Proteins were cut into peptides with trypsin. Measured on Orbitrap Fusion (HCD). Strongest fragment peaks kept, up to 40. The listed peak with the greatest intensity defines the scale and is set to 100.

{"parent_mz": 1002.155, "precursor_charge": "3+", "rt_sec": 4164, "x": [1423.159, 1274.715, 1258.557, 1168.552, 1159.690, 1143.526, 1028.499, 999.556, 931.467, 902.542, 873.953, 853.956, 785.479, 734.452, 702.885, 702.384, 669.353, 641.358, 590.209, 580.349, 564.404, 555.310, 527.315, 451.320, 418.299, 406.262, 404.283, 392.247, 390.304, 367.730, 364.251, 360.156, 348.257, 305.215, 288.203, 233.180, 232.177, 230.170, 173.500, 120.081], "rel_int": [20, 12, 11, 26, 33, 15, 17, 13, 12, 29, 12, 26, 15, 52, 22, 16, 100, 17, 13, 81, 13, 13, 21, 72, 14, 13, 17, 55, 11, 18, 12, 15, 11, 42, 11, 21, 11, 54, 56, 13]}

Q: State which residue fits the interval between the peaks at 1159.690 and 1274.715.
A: The gap comes to 115.025. The residue that fits is aspartate (D), residue mass 115.027.

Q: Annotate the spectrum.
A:
| m/z | ion |
|---|---|
| 669.353 | b3 |
| 580.349 | y7(2+) |
| 451.320 | y1 |
| 392.247 | b1 |
| 734.452 | y3 |
| 305.215 | whole tag |
| 1159.690 | y7 |
| 902.542 | y5 |
| 1168.552 | y17(2+) |
| 702.885 | y9(2+) 13C |
| 527.315 | a2 |
| 367.730 | y3(2+) |
| 641.358 | a3 |
| 1028.499 | b6 |
| 702.384 | y9(2+) |
| 1143.526 | b7 |
| 360.156 | internal-PFD |
| 555.310 | b2 |
| 120.081 | F immonium |
| 590.209 | internal-PFDDD |
| 873.953 | y12(2+) |
| 931.467 | y13(2+) |
| 364.251 | a1 |
| 1274.715 | y8 |
| 1258.557 | b8 |

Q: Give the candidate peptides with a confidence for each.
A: (+304.21)-SYNPFDDDVEDEDTRPAPWK(+304.21) [confident]

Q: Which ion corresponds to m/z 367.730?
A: The ion observed at m/z 367.730 is y3(2+). It represents the last 3 residues (PWK), charge 2+.